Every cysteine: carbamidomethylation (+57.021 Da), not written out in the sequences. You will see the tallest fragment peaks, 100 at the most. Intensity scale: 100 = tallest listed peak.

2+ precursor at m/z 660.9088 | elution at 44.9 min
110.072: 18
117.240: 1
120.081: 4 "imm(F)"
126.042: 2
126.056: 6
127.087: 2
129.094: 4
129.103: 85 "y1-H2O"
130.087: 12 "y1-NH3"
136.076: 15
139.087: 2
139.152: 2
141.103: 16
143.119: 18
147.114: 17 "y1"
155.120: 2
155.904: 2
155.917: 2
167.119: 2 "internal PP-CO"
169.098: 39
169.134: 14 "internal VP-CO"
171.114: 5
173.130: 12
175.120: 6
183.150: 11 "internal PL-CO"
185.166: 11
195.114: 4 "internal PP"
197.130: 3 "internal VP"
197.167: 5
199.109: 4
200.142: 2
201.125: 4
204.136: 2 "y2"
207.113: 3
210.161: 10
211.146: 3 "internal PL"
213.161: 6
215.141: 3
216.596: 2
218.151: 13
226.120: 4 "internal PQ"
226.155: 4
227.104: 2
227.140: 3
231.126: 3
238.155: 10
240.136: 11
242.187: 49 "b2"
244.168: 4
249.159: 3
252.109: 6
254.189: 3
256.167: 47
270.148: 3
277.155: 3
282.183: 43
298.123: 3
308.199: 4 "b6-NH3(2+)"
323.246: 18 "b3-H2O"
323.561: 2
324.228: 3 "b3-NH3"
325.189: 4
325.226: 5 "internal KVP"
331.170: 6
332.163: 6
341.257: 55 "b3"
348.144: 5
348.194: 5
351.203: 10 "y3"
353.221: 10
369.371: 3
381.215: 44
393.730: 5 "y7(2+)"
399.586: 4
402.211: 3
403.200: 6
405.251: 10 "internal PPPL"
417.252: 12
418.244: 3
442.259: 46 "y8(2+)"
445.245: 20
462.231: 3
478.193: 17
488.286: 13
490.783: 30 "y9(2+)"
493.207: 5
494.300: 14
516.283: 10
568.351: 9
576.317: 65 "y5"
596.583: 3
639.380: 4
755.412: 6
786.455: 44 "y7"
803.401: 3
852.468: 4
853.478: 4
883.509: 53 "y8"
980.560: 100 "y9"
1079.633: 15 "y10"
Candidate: IKVPPPLPQFGK 0.99
Modifications: none | Formula: C65H105N15O14 | Bond coverage: 8 of 11 | Neutral mass: 1319.803 Da | Order taken from the database: I1-K2, P6-L7, P8-Q9

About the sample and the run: The sample material stems from Homo sapiens. Fragmentation: HCD.